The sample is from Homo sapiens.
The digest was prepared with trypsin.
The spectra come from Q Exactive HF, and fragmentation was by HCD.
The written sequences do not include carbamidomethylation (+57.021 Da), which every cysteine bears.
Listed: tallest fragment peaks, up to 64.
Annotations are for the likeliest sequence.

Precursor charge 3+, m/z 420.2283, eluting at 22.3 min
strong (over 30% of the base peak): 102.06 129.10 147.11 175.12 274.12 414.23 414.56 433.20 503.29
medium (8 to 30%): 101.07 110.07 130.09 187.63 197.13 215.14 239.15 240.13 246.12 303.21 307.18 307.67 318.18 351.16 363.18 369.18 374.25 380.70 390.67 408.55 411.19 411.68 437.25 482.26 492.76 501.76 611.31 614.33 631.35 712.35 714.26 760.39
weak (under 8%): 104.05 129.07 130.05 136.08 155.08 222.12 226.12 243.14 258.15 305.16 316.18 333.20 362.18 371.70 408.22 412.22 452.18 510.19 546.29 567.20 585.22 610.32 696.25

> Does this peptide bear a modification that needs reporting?
No, none to report.

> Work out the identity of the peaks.
414.56 → p-NH3+++
414.23 → p-H2O+++
102.06 → immonium E
175.12 → y1
503.29 → y4
374.25 → y3
101.07 → a1
631.35 → y5
240.13 → b2-NH3
307.67 → y5-NH3++
492.76 → y8-H2O++
501.76 → y8++
437.25 → y7++
482.26 → b4-NH3
614.33 → y5-NH3
187.63 → y3++
760.39 → y6
303.21 → y2
611.31 → b5-NH3
369.18 → b3-NH3
239.15 → b2-H2O
307.18 → y5-H2O++
380.70 → y6++
371.70 → y6-H2O++
610.32 → b5-H2O
316.18 → y5++
258.15 → internal KE

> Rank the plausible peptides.
* QKELEQEAKR (prob. 99%)

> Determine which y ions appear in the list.
y1, y2, y3, y4, y5, y6, y7 and y8.

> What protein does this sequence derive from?
Microfibrillar-associated protein 1 (MFAP1, P55081), residues 222 to 231.